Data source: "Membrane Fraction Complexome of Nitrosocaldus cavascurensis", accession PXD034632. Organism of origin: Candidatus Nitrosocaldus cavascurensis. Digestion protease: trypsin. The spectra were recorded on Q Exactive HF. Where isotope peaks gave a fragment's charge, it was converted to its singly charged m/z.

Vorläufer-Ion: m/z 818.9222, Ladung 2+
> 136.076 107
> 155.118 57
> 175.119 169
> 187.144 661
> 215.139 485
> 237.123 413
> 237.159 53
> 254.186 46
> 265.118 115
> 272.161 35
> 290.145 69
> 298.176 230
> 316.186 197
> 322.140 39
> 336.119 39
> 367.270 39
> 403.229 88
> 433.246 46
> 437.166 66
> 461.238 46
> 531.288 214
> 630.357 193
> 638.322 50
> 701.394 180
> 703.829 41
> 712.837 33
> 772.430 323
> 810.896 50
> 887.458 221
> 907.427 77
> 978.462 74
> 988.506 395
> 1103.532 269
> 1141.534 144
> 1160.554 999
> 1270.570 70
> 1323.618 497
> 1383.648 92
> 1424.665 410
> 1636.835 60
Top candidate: [+26.0157]-VKIEYAGPDGTFGTR
Match confidence: very weak, 30%
Observed mass: 1635.830 Da
Peaks accounted for:
> 136.076 107 <Imm-Y>
> 155.118 57 <unassigned>
> 175.119 169 <y1>
> 187.144 661 <unassigned>
> 215.139 485 <unassigned>
> 237.123 413 <unassigned>
> 237.159 53 <b2-NH3>
> 254.186 46 <b2>
> 265.118 115 <unassigned>
> 272.161 35 <unassigned>
> 290.145 69 <unassigned>
> 298.176 230 <unassigned>
> 316.186 197 <unassigned>
> 322.140 39 <unassigned>
> 336.119 39 <unassigned>
> 367.270 39 <b3>
> 403.229 88 <unassigned>
> 433.246 46 <unassigned>
> 437.166 66 <unassigned>
> 461.238 46 <unassigned>
> 531.288 214 <unassigned>
> 630.357 193 <unassigned>
> 638.322 50 <y6>
> 701.394 180 <unassigned>
> 703.829 41 <unassigned>
> 712.837 33 <unassigned>
> 772.430 323 <unassigned>
> 810.896 50 <unassigned>
> 887.458 221 <unassigned>
> 907.427 77 <y9>
> 978.462 74 <y10>
> 988.506 395 <unassigned>
> 1103.532 269 <unassigned>
> 1141.534 144 <y11>
> 1160.554 999 <unassigned>
> 1270.570 70 <y12>
> 1323.618 497 <unassigned>
> 1383.648 92 <y13>
> 1424.665 410 <unassigned>
> 1636.835 60 <precursor>